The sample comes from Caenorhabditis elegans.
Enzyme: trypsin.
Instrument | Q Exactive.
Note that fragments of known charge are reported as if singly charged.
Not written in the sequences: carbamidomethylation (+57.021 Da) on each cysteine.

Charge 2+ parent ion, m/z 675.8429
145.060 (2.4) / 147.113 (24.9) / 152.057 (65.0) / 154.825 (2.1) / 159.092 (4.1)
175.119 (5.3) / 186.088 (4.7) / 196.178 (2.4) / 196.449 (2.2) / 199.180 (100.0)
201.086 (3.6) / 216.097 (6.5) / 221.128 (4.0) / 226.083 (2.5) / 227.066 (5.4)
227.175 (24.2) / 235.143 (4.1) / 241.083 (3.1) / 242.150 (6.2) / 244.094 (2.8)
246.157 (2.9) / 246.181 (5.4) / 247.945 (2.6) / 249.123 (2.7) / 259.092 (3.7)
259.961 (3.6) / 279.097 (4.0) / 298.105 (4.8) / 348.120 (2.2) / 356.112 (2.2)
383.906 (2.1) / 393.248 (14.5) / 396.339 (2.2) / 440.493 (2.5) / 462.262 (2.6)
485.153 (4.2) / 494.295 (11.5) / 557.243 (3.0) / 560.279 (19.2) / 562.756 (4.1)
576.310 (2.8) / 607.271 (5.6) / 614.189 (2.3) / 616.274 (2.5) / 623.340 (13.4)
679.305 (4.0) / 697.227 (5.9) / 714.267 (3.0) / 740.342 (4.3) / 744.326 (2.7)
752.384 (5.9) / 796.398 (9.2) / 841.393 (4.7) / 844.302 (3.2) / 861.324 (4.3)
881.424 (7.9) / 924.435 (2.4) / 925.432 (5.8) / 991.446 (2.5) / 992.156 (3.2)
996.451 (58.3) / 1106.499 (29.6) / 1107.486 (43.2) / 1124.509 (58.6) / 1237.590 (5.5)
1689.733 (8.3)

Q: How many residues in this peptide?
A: 11 residues in total.

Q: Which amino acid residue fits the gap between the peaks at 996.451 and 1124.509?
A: Observed difference: 128.058. Matching residue: glutamine (Q). Residue mass: 128.059.

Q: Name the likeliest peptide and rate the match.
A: IIQDEEETFVK (0.99)

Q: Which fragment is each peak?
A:
* 147.113 = y1
* 246.181 = y2
* 393.248 = y3
* 494.295 = y4
* 623.340 = y5
* 752.384 = y6
* 881.424 = y7
* 996.451 = y8
* 1124.509 = y9
* 562.756 = y9²⁺
* 1237.590 = y10
* 227.175 = b2
* 1106.499 = y9-H2O
* 1107.486 = y9-NH3
* 199.180 = a2
* 216.097 = internal QD-CO
* 221.128 = internal TF-CO
* 241.083 = internal EE-H2O
* 242.150 = internal IQ
* 244.094 = internal QD
* 249.123 = internal TF
* 259.092 = internal EE

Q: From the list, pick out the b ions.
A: b2.

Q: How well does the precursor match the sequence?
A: Calculated m/z 675.8430 implies an error of -0.2 ppm.

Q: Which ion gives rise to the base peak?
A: The peak at m/z 199.180 is the ion a2, which here means the first 2 residues (II), charge 1+, minus CO.